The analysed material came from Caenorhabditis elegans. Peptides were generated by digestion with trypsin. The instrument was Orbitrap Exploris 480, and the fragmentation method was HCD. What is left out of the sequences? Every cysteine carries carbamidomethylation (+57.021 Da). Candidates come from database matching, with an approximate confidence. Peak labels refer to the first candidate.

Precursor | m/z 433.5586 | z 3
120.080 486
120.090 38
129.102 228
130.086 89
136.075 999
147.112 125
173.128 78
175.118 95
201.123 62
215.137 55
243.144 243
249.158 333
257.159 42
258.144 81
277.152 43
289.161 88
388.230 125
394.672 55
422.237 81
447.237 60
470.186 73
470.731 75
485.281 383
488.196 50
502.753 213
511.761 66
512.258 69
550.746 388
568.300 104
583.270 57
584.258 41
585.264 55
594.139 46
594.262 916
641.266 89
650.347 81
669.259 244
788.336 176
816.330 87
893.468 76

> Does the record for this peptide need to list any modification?
Nope.

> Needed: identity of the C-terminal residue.
The residue is lysine (K).

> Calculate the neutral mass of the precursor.
From (m/z − 1.00728) × 3 we get 1297.654 Da.

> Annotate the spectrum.
| m/z | ion |
|---|---|
| 147.112 | y1 +K |
| 422.237 | y3 +FQ |
| 650.347 | y5 +DI |
| 893.468 | y7 +DK |
| 447.237 | y7^2 |
| 511.761 | y8^2 +E |
| 568.300 | y9^2 +I |
| 277.152 | b2 +YI |
| 129.102 | y1-H2O |
| 130.086 | y1-NH3 |
| 257.159 | y2-H2O |
| 258.144 | y2-NH3 |
| 502.753 | y8-H2O^2 |
| 249.158 | a2 |
| 488.196 | int EDKD |
| 120.080 | Imm-F |
| 136.075 | Imm-Y |

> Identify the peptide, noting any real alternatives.
YIEDKDIFQK (99%)

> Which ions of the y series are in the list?
y1, y3, y5, y7, y8 and y9.

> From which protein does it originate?
Cullin-2 (cul-2, Q17390), residues 458 to 467.